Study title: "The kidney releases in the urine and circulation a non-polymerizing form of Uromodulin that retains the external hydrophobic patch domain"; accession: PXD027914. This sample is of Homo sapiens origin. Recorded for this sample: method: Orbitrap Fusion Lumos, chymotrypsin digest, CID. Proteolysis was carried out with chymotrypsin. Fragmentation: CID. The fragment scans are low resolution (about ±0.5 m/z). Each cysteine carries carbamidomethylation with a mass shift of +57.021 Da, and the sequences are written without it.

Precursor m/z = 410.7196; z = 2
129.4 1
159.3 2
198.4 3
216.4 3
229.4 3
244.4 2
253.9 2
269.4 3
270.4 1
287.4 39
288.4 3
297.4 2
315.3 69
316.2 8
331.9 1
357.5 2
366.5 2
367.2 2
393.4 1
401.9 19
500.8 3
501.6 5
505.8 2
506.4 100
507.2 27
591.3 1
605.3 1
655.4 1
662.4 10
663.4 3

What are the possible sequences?
ASGVPSRF [almost certain, 99%]

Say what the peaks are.
y4 506.4, y4++ 253.9, y6 662.4, b2 159.3, b3 216.4, b4 315.3, b3-H2O 198.4, b4-H2O 297.4, p-H2O++ 401.9, y4 M+1 507.2, y6 M+1 663.4

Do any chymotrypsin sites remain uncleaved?
No missed sites.